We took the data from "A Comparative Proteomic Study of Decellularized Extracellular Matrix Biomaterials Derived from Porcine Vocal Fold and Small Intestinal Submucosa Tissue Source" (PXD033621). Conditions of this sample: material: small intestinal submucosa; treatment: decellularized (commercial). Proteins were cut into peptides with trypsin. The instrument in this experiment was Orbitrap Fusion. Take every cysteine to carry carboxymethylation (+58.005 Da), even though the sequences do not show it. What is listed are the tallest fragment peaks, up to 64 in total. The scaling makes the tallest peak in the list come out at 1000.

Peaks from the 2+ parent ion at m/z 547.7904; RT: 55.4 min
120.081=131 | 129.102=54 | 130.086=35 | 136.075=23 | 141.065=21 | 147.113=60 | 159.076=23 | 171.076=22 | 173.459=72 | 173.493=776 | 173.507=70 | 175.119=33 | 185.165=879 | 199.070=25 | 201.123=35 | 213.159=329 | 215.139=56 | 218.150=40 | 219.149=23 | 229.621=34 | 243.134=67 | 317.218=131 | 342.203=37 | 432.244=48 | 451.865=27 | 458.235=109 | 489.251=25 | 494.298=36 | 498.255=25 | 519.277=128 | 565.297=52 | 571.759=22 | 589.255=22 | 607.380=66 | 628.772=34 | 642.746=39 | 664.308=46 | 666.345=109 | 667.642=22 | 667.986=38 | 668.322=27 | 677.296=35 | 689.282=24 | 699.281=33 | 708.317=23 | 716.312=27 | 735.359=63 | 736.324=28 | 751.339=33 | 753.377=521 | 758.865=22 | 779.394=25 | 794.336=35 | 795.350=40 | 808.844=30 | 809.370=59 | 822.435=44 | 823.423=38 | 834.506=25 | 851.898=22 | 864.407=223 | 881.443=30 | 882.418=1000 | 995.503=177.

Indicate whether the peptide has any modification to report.
Yes. To report: deamidation on Q3.

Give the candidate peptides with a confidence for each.
VLQ(+0.98)SFSDGLK
How sure: 99%

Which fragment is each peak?
y1 at 147.113, y3 at 317.218, y4 at 432.244, y5 at 519.277, y6 at 666.345, y7 at 753.377, y8 at 882.418, y9 at 995.503, y9++ at 498.255, b2 at 213.159, b3 at 342.203, y1-H2O at 129.102, y1-NH3 at 130.086, y7-H2O at 735.359, y8-H2O at 864.407, y9-H2O++ at 489.251, a2 at 185.165, int(LQ(+0.98)-CO) at 215.139, int(LQ(+0.98)) at 243.134, immonium F at 120.081

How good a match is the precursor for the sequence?
That is an error of +0.6 ppm, since the calculated m/z is 547.7900.

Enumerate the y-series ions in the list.
y1, y3, y4, y5, y6, y7, y8 and y9.